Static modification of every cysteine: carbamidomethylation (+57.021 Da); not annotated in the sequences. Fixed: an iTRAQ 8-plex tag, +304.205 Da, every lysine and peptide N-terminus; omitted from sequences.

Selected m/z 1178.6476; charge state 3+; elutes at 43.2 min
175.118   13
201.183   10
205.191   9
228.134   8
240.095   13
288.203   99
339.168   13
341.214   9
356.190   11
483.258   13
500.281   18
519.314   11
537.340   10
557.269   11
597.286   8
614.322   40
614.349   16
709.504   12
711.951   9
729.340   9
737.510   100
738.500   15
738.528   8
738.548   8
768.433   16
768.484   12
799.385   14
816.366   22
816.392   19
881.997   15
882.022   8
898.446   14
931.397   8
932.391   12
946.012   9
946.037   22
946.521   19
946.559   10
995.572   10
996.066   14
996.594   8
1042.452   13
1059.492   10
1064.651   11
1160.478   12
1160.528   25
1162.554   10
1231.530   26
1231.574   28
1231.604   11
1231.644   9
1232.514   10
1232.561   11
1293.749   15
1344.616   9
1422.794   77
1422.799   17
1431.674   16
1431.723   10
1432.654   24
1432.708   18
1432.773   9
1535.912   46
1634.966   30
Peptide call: KPTETQELVQQVLSLATQDSDNPDLR - highly likely
Chemical formula: C137[13C]14H253N41[15N]2O53
Precursor error: +10.6 ppm
Explained intensity: 55%
Bond coverage: 20 of 25
Protein match: AP complex subunit beta (AP1B1, A0ABI7ZF95)
Residues: 495-520
Species: Felis catus
Precursor neutral mass: 3532.921 Da
Fragment ions: 175.12 [y1]; 288.20 [y2]; 500.28 [y4]; 614.32 [y5]; 729.34 [y6]; 816.39 [y7]; 931.40 [y8]; 1160.53 [y10]; 1231.57 [y11]; 1344.62 [y12]; 1431.67 [y13]; 737.51 [b1]; 1064.65 [b4]; 1293.75 [b6]; 1422.80 [b7]; 1535.91 [b8]; 768.43 [b8 2+]; 1634.97 [b9]; 882.02 [b10 2+]; 946.04 [b11 2+]; 995.57 [b12 2+]; 483.26 [y4-NH3]; 1042.45 [y9-NH3]; 709.50 [a1]; 228.13 [internal VQ]; 341.21 [internal LVQ]; 356.19 [internal VQQ]; 996.07 [b12 2+ isotope]

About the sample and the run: This one is from Felis catus. Experimental condition: time: 7 days post-infection. The proteins were cleaved with trypsin. Note that the instrument was TripleTOF 5600.